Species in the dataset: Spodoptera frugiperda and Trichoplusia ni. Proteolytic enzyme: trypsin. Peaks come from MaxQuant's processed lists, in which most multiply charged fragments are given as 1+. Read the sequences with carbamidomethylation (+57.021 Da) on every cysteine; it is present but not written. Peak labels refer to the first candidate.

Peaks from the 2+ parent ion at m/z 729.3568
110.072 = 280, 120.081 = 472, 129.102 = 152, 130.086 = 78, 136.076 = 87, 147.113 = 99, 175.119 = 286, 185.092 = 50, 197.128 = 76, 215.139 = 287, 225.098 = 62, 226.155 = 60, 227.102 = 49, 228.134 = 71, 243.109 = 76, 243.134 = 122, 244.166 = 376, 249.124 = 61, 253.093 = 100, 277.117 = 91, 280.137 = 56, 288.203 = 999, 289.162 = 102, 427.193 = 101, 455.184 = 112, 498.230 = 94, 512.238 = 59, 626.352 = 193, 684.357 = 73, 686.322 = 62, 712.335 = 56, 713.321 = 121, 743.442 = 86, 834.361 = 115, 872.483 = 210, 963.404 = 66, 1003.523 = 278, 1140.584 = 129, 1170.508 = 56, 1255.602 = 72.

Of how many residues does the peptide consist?
It contains 12 residues.

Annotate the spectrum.
y2 (288.203), y1 (175.119), imm H (110.072), y8 (1003.523), y7 (872.483), y9 (1140.584), b4 (455.184), a4 (427.193), internal-DH (253.093), y6 (743.442), y10 (1255.602), internal-NI (228.134), internal-DH-CO (225.098), b10 (1170.508), b2-H2O (185.092)

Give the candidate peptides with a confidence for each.
TTDHMENILDIR (confidence 99%)

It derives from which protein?
DNA polymerase epsilon catalytic subunit (LOC118275632, A0A9R0DDN0, Spodoptera frugiperda), residues 208 to 219 (other genes whose proteins hold it: 2).